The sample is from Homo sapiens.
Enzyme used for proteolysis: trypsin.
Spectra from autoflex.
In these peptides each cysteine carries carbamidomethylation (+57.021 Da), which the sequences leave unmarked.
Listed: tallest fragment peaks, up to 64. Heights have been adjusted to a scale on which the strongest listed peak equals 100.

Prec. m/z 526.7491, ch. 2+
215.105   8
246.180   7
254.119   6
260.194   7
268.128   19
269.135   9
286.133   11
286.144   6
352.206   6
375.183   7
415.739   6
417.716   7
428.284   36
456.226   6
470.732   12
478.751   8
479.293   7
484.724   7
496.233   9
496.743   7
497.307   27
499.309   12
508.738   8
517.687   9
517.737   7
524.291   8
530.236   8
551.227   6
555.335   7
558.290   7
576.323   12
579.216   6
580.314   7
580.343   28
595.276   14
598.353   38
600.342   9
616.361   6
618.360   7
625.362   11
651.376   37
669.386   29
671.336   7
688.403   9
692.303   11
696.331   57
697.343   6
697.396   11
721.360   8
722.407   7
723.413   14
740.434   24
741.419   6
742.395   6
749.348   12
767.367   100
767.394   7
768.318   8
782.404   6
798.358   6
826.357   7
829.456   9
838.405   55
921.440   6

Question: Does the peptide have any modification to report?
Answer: Yes, acetylation on the N-terminus and phosphorylation on S6.

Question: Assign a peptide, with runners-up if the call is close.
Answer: [Acetyl]-ATAATS[Phospho]PALK
Probability: 99%

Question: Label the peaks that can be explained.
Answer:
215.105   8 [b2]
246.180   7 [none]
254.119   6 [none]
260.194   7 [y2]
268.128   19 [b3-H2O]
269.135   9 [none]
286.133   11 [none]
286.144   6 [b3]
352.206   6 [none]
375.183   7 [y7-H2O(2+)]
415.739   6 [none]
417.716   7 [none]
428.284   36 [y4]
456.226   6 [none]
470.732   12 [none]
478.751   8 [none]
479.293   7 [none]
484.724   7 [none]
496.233   9 [none]
496.743   7 [none]
497.307   27 [y5-H3PO4]
499.309   12 [none]
508.738   8 [none]
517.687   9 [none]
517.737   7 [none]
524.291   8 [none]
530.236   8 [none]
551.227   6 [none]
555.335   7 [none]
558.290   7 [none]
576.323   12 [none]
579.216   6 [none]
580.314   7 [none]
580.343   28 [none]
595.276   14 [y5]
598.353   38 [y6-H3PO4]
600.342   9 [none]
616.361   6 [none]
618.360   7 [none]
625.362   11 [none]
651.376   37 [none]
669.386   29 [y7-H3PO4]
671.336   7 [none]
688.403   9 [none]
692.303   11 [none]
696.331   57 [y6]
697.343   6 [none]
697.396   11 [none]
721.360   8 [none]
722.407   7 [none]
723.413   14 [none]
740.434   24 [y8-H3PO4]
741.419   6 [none]
742.395   6 [none]
749.348   12 [y7-H2O]
767.367   100 [y7]
767.394   7 [none]
768.318   8 [none]
782.404   6 [none]
798.358   6 [none]
826.357   7 [none]
829.456   9 [none]
838.405   55 [y8]
921.440   6 [y9-H2O]

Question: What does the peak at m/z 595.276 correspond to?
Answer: m/z: 595.276 | Ion: y5 | Description: the last 5 residues (SPALK), charge 1+